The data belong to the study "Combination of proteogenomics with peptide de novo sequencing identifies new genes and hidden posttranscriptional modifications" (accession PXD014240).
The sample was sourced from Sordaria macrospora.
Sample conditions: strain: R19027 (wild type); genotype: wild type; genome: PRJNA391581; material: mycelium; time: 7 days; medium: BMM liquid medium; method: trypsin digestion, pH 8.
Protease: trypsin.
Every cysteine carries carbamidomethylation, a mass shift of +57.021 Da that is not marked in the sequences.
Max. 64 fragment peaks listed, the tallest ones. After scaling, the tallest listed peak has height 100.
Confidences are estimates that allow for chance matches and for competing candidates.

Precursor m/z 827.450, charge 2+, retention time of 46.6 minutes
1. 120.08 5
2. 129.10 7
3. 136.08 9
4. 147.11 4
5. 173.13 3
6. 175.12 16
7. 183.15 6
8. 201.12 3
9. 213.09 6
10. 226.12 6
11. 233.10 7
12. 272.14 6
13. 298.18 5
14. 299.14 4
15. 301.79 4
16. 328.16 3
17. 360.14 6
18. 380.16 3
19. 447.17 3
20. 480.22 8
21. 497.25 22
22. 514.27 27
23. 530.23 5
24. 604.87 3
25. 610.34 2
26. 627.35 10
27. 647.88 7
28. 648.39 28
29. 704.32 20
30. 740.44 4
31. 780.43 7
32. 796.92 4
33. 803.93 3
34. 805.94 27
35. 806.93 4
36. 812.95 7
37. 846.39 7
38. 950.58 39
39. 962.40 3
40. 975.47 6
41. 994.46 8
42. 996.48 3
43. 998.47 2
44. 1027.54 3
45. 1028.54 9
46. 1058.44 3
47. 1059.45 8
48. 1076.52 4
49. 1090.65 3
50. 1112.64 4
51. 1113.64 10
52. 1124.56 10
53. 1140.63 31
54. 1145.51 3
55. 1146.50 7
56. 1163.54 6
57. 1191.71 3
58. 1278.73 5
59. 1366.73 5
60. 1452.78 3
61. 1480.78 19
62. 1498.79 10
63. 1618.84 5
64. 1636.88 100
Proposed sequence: (+42.01)-STESTRPLLLPQNR
Est. probability: 99%
Modified residues: acetylation on the N-terminus
Monoisotopic mass: 1652.8846 Da
Bonds covered: 7 of 13
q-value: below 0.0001
From protein: Autophagy-related protein 14 (SMACR_00601, A0A8S8ZL91)
Residues: 2-15
Taxon: Sordaria macrospora
Ion assignments:
175.12 → y(1)
213.09 → b(2)-H2O
272.14 → y(2)-NH3
360.14 → b(3)
447.17 → b(4)
497.25 → y(4)-NH3
514.27 → y(4)
627.35 → y(5)
647.88 → y(11)^2+
704.32 → b(6)
740.44 → y(6)
950.58 → y(8)
1027.54 → b(9)
1140.63 → b(10)